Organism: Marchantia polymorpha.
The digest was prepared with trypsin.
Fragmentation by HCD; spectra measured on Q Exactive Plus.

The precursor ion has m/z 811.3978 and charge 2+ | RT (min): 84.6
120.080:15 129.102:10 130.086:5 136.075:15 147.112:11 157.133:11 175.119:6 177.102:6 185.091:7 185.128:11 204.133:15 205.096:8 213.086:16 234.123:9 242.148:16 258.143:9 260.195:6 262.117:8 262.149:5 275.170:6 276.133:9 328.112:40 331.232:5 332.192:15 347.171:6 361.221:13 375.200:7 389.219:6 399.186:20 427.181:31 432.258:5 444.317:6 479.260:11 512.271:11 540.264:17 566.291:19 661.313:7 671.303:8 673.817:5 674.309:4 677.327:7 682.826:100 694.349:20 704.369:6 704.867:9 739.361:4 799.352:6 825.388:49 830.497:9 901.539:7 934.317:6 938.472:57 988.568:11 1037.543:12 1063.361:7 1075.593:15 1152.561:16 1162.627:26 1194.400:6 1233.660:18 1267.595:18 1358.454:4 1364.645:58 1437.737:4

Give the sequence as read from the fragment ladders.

Precursor m/z 811.3978 at 2+ works out to 1620.781 Da neutral mass.

The y series goes from the C-terminus, and its starting value is water plus a proton (19.018):
y1 147.112: +128.094 = K
y2 204.133: +57.021 = G
y3 275.170: +71.037 = A
y4 332.192: +57.022 = G
y5 479.260: +147.068 = F
y6 566.291: +87.031 = S
y7 694.349: +128.058 = Q
y8 825.388: +131.039 = M
y9 938.472: +113.084 = L/I
y10 1037.543: +99.071 = V
y11 1152.561: +115.018 = D
y12 1267.595: +115.034 = D
y13 1364.645: +97.050 = P
Whole peptide (MH+) minus the last y ion: 257.14 = a gap that may be E + K, or R + T (this step gives no order)

These singly charged ions give only part of the sequence: [gap 257.14]PDDVLMQSFGAGK. L is written for L/I.

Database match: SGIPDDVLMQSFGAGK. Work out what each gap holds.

257.14: SGI, 257.138 by calculation
Its calculated mass is 1620.782 Da, and the precursor gives 1620.781.

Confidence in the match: 99%
Labelled peaks: 682.83 (y13^2); 1364.65 (y13); 938.47 (y9); 825.39 (y8); 328.11 (internal-PDD); 427.18 (internal-PDDV); 694.35 (y7); 566.29 (y6); 1267.60 (y12); 540.26 (internal-PDDVL); 1152.56 (y11); 213.09 (internal-PD); 120.08 (immonium F); 204.13 (y2); 332.19 (y4); 1037.54 (y10); 147.11 (y1); 479.26 (y5); 129.10 (y1-18); 276.13 (internal-FGA); 258.14 (b3); 671.30 (internal-PDDVLM); 205.10 (internal-FG); 677.33 (y7-17); 185.09 (internal-PD-28); 275.17 (y3); 177.10 (internal-FG-28); 130.09 (y1-17); 673.82 (y13-18^2); 674.31 (y13-17^2); 739.36 (y14^2)